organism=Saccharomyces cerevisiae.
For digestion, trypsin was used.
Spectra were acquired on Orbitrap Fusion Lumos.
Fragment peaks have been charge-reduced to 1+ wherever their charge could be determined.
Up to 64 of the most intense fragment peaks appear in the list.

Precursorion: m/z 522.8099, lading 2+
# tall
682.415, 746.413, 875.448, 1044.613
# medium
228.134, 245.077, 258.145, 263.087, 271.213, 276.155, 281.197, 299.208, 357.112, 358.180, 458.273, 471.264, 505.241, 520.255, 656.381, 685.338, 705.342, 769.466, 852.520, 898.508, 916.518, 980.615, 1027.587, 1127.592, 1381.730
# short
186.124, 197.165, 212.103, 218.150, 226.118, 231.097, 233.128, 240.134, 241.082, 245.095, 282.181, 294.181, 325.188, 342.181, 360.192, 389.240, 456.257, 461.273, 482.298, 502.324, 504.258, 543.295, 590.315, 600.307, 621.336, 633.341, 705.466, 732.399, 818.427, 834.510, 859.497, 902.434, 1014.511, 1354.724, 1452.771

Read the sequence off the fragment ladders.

For the precursor at m/z 522.8099 in charge state 2+, the neutral mass is 1043.605 Da.

The y series goes from the C-terminus, and its starting value is water plus a proton (19.018):
y2 276.155: +257.137 = a gap, perhaps E + K, or R + T
y3 389.240: +113.085 = L/I
y4 502.324: +113.084 = L/I
y6 746.413: +244.089 = a gap, perhaps D + E, or M(+15.99) + P
y7 859.497: +113.084 = L/I
y8 916.518: +57.021 = G
How far from the last y ion to MH+? 128.09 = K

b-ion ladder, read starting at the N-terminus, from a single proton (1.007):
b2 186.124: +185.117 = a gap, perhaps G + K
b3 299.208: +113.084 = L/I
b5 543.295: +244.087 = a gap, perhaps D + E, or M(+15.99) + P
b6 656.381: +113.086 = L/I
b7 769.466: +113.085 = L/I
b8 898.508: +129.042 = E
Gap from the last b ion to MH+ - H2O: 128.09 = K

These singly charged ions give only part of the sequence: KGL[244.087]LLEK. Each L may be isoleucine.

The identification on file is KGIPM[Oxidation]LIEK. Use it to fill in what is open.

- PM[Oxidation]: calculated 244.088, observed 244.087
Total: 1043.605 Da calculated, 1043.605 Da from the precursor.

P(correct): 0.99
Peak assignments: 276.155 = y2; 389.240 = y3; 502.324 = y4; 746.413 = y6; 859.497 = y7; 916.518 = y8; 186.124 = b2; 299.208 = b3; 543.295 = b5; 656.381 = b6; 769.466 = b7; 898.508 = b8; 258.145 = y2-H2O; 682.415 = y6-CH4SO; 852.520 = y8-CH4SO; 281.197 = b3-H2O; 282.181 = b3-NH3; 705.466 = b7-CH4SO; 834.510 = b8-CH4SO; 271.213 = a3; 1044.613 = parent; 358.180 = internal-IPM[Oxidation]; 471.264 = internal-IPM[Oxidation]L; 600.307 = internal-PM[Oxidation]LIE